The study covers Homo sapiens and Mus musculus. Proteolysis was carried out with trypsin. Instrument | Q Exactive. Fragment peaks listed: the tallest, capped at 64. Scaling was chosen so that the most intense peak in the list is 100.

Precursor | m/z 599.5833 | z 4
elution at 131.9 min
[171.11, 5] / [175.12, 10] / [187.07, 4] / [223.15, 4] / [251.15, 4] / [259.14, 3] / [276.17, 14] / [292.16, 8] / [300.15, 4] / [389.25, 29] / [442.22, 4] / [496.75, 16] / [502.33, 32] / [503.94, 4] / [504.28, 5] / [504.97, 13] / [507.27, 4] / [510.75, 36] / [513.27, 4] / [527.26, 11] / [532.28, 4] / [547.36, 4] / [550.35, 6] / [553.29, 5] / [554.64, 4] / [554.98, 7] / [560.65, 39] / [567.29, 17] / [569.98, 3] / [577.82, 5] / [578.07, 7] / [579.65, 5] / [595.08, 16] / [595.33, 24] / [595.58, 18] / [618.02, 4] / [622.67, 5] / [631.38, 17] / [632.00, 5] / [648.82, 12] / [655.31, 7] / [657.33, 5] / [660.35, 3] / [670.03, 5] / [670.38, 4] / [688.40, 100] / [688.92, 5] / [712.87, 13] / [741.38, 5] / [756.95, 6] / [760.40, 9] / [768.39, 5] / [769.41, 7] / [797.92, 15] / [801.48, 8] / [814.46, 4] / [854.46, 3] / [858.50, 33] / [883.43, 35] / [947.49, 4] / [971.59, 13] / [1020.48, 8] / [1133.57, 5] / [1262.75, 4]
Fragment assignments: 688.40 (y6), 510.75 (b9++), 883.43 (b8), 858.50 (y8), 502.33 (y4), 389.25 (y3), 595.33 (parent-NH3++++), 595.58 (parent-NH3++++ isotope), 631.38 (y5), 567.29 (b10++), 595.08 (parent-H2O++++), 797.92 (b14++), 276.17 (y2), 504.97 (y13+++), 971.59 (y9), 712.87 (b12++), 648.82 (b11++), 527.26 (b5), 175.12 (y1), 760.40 (b13-H2O++), 292.16 (int(YK)), 801.48 (y7), 1020.48 (b9), 578.07 (y20++++ isotope), 655.31 (b6), 769.41 (b13++), 756.95 (y13++), 550.35 (y10++), 1133.57 (b10), 768.39 (b7), 577.82 (y20++++), 632.00 (b17+++), 171.11 (int(IG)), 947.49 (b17++), 442.22 (b8++), 1262.75 (y11), 251.15 (int(HI)), 814.46 (y14++), 300.15 (int(IGE)), 513.27 (b13+++), 532.28 (b14+++), 223.15 (int(HI-CO)), 187.07 (int(GE)), 259.14 (y2-NH3), 569.98 (b15+++), 854.46 (b15++)
Interpretation: SPARDQLDHIYKIGIGELITR 99%
Theoretical neutral mass: 2394.3019 Da
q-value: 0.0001
Source protein: Clustered mitochondria protein homolog (Cluh, Q5SW19)
Location: 801-821
Residues whose order the peaks leave open: P2-D5